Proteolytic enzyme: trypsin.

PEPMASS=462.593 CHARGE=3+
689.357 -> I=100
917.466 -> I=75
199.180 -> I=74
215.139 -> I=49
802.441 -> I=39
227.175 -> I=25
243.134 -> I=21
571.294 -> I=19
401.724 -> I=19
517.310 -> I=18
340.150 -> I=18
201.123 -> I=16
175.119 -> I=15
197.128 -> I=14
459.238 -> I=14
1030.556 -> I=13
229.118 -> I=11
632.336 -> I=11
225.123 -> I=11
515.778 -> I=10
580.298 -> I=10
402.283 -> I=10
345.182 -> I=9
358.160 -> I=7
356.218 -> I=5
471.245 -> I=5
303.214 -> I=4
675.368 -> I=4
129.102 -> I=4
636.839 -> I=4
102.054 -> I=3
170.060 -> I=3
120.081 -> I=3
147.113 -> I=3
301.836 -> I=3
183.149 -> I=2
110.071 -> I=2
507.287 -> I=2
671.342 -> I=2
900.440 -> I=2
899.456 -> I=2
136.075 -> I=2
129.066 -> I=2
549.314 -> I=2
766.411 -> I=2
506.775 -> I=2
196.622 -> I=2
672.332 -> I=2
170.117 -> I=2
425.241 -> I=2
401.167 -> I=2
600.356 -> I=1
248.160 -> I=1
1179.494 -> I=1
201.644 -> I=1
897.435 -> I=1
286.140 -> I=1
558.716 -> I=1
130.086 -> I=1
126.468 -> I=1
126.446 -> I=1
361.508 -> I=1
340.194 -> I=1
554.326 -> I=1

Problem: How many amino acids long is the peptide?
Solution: Its length is 12 residues.

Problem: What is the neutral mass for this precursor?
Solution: 1384.757 Da = 3 × (m/z − 1.00728).

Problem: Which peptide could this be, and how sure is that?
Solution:
  LLEIDLGDDVKR (0.99)

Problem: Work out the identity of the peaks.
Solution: y6 at 689.357; y8 at 917.466; a2 at 199.180; int LE-CO at 215.139; y7 at 802.441; b2 at 227.175; int LE at 243.134; y10-H2O^2+ at 571.294; y7^2+ at 401.724; y4 at 517.310; int EID-H2O at 340.150; int ID-CO at 201.123; y1 at 175.119; y8^2+ at 459.238; y9 at 1030.556; int ID at 229.118; y5 at 632.336; int LE-H2O at 225.123; y9^2+ at 515.778; y10^2+ at 580.298; y3 at 402.283; y6^2+ at 345.182; int EID at 358.160; b3 at 356.218; int LEID at 471.245; y2 at 303.214; y11^2+ at 636.839; imm(E) at 102.054; y6-H2O at 671.342; y8-NH3 at 900.440; y8-H2O at 899.456; y9-H2O^2+ at 506.775; y6-NH3 at 672.332; int DLGD at 401.167; y3^2+ at 201.644; int DLG at 286.140

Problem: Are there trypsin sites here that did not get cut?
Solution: The chain stayed uncut after K11, which makes 1.

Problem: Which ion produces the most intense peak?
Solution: At m/z 689.357: y6, corresponding to the last 6 residues (GDDVKR), charge 1+.

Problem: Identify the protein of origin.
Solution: Threonylcarbamoyl-AMP synthase (SMACR_05828, A0A8S8ZKK2), residues 394 to 405.